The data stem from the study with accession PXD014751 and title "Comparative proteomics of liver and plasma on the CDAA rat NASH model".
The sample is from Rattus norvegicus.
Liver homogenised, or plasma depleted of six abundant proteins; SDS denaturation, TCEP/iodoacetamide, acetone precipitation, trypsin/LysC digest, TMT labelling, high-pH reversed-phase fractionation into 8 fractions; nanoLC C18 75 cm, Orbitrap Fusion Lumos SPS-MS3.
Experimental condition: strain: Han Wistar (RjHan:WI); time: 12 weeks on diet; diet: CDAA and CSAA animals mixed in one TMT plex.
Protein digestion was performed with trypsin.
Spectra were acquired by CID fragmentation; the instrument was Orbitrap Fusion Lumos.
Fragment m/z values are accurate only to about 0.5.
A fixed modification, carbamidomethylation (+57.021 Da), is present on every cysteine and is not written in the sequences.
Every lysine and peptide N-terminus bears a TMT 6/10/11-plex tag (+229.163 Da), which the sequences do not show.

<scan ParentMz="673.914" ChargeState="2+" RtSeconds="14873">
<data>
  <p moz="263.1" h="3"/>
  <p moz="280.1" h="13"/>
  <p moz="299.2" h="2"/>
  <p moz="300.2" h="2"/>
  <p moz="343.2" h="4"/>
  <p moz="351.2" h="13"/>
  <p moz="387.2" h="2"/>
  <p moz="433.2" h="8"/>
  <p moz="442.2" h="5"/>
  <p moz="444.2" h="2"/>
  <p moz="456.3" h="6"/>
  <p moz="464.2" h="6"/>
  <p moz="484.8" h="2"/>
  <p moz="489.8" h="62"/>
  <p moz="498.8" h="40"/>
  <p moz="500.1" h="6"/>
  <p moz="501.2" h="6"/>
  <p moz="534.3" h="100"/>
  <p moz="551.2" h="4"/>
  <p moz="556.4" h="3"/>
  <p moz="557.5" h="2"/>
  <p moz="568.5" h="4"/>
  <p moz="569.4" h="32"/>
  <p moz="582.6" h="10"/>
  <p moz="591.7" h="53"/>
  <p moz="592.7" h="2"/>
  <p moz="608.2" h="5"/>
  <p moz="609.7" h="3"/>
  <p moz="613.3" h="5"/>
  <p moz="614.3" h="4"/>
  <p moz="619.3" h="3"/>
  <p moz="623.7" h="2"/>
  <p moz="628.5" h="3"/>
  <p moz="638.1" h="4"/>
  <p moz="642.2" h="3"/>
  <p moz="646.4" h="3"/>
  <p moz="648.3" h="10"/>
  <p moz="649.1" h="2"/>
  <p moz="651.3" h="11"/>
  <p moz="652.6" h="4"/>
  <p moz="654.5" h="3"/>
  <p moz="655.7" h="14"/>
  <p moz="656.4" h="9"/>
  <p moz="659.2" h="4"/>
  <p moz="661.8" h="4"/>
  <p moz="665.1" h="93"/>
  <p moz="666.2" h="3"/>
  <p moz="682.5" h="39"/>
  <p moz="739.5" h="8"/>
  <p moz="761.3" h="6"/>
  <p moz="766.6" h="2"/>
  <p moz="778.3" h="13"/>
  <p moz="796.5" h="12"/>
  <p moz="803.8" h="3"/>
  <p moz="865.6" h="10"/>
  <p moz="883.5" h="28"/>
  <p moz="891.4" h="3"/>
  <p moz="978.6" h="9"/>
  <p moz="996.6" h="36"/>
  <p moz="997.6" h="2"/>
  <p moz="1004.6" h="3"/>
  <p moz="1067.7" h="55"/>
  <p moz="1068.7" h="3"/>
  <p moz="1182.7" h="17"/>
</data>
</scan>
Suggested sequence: ILIIGGSIANF [very high, 99%]
Mods: only the fixed ones
Calculated monoisotopic mass: 1345.8172 Da
Intensity explained: 50%
Backbone bonds with an ion: 9 of 10
From protein: ATP-citrate synthase (Acly, P16638)
Species: Rattus norvegicus
Matched peaks: 263.1: y2-NH3+, 280.1: y2+, 343.2: b1+, 351.2: y3+, 456.3: b2+, 464.2: y4+, 551.2: y5+, 569.4: b3+, 608.2: y6+, 648.3: y7-NH3+, 649.1: y7-NH3+ M+1, 654.5: a4+, 665.1: parent-H2O++, 682.5: b4+, 739.5: b5+, 761.3: y8-NH3+, 778.3: y8+, 796.5: b6+, 865.6: b7-H2O+, 883.5: b7+, 891.4: y9+, 978.6: b8-H2O+, 996.6: b8+, 997.6: b8+ M+1, 1004.6: y10+, 1067.7: b9+, 1068.7: b9+ M+1